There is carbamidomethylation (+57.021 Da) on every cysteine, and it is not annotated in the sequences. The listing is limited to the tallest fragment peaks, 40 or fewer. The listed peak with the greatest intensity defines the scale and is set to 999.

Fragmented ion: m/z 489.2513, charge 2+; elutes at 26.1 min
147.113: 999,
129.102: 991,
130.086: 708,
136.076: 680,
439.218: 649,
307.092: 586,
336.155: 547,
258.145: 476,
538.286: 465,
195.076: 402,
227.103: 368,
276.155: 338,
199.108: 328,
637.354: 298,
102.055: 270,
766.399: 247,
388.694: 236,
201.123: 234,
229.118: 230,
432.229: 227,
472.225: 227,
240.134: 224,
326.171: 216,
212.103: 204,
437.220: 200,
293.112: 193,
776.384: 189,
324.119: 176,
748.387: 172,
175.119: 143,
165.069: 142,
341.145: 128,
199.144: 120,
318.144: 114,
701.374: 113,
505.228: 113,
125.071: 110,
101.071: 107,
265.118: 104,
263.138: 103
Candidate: NPEVVYEK
Confidence in the match: 0.99
Theoretical neutral mass: 976.4866 Da
Intensity explained: 75%
From protein: Small ribosomal subunit protein bS1 (rpsA, P46228)
Protein positions: 277-284
Organism: Synechococcus sp.
Observed mass: 976.488 Da
Order not fixed by the main ion series: none
Fragment matches: 147.113 -> y1 | 129.102 -> y1-H2O | 130.086 -> y1-NH3 | 136.076 -> Y immonium | 439.218 -> y3 | 258.145 -> y2-H2O | 538.286 -> y4 | 195.076 -> b2-NH3 | 227.103 -> internal PE | 276.155 -> y2 | 199.108 -> internal PE-CO | 637.354 -> y5 | 102.055 -> E immonium | 766.399 -> y6 | 201.123 -> internal EV-CO | 229.118 -> internal EV | 432.229 -> y7++ | 326.171 -> internal PEV | 212.103 -> b2 | 293.112 -> internal YE | 324.119 -> b3-NH3 | 748.387 -> y6-H2O | 341.145 -> b3 | 199.144 -> internal VV | 265.118 -> internal YE-CO | 263.138 -> internal VY

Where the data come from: Sample: Synechococcus elongatus PCC 7942 = FACHB-805. Sample details: strain: PCC 7942; material: isolated thylakoid membranes; genotype: wild type; medium: BG11; treatment: growth light (40 µmol photons m-2 s-1); time: 14 days. Enzyme used for proteolysis: trypsin. The data come from Q Exactive.